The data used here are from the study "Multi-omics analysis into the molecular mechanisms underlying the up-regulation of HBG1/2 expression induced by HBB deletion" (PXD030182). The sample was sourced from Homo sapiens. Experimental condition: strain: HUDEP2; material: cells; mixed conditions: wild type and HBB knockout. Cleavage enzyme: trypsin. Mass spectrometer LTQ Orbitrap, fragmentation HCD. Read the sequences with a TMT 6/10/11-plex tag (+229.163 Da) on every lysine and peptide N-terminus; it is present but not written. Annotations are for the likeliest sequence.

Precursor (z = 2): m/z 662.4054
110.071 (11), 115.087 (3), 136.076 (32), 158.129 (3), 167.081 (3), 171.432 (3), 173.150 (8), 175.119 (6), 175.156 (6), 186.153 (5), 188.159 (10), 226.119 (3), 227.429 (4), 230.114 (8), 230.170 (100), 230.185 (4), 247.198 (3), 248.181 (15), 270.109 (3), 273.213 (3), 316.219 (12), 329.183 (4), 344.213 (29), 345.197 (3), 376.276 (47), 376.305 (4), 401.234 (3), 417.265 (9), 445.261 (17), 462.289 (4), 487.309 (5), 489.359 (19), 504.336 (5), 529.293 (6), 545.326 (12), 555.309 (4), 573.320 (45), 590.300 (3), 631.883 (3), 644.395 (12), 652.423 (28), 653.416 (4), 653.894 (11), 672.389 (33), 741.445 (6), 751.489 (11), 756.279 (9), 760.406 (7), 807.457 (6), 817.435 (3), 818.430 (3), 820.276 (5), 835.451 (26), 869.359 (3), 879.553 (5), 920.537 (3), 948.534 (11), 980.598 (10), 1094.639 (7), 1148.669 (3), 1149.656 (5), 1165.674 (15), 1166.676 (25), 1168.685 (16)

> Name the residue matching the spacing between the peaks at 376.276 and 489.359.
Here the gap is 113.083, a match for leucine or isoleucine (L/I) with its residue mass of 113.084.

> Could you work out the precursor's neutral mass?
1322.796 Da, the result of (m/z minus 1.00728) times 2.

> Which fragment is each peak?
  376.28 y1 +K
  489.36 y2 +L
  652.42 y3 +Y
  751.49 y4 +V
  879.55 y5 +Q
  980.60 y6 +T
  344.21 b1 +N
  445.26 b2 +T
  573.32 b3 +Q
  672.39 b4 +V
  835.45 b5 +Y
  948.53 b6 +L
  555.31 b3-H2O
  817.44 b5-H2O
  818.43 b5-NH3
  316.22 a1
  417.27 a2
  545.33 a3
  644.40 a4
  807.46 a5
  920.54 a6
  653.89 p-NH3²⁺
  230.11 internal TQ
  329.18 internal TQV
  136.08 Imm-Y
  230.17 intact tag

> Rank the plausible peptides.
NTQVYLK [99%]

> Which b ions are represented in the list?
b1, b2, b3, b4, b5 and b6.

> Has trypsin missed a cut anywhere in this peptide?
None were missed.